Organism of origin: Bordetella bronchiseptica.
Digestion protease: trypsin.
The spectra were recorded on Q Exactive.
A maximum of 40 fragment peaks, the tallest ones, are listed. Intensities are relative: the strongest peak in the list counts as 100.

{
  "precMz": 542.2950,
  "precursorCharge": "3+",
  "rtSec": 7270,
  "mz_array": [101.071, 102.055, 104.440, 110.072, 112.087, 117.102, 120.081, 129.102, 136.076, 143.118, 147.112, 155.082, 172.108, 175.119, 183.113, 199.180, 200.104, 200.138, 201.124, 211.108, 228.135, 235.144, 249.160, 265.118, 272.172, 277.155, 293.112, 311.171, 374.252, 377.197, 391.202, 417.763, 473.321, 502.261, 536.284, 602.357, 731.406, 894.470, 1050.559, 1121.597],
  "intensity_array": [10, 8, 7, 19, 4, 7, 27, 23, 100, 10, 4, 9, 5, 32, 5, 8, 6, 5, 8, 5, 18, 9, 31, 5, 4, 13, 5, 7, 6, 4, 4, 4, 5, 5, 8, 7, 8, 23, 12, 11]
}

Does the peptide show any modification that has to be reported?
No reportable modification.

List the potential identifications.
IYVQAGVYEEVAKR - 99%

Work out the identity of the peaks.
101.071 → Q immonium
102.055 → E immonium
112.087 → R-NH3 immonium
136.076 → Y immonium
172.108 → internal QA-CO
175.119 → y1
200.104 → internal QA
200.138 → internal AK
228.135 → internal VQ
249.160 → a2
265.118 → internal YE-CO
277.155 → b2
293.112 → internal YE
374.252 → y3
473.321 → y4
536.284 → precursor-H2O³⁺
602.357 → y5
731.406 → b7
894.470 → b8
1050.559 → y9
1121.597 → y10

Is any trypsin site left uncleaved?
1; cleavage was missed after K13.

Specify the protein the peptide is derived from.
Succinate-semialdehyde dehydrogenase [NAD(P)+] (L490_1587, A0ABR4RCX0), residues 300 to 313.

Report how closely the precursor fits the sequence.
Compared with the calculated m/z (542.2946), the error amounts to +0.7 ppm.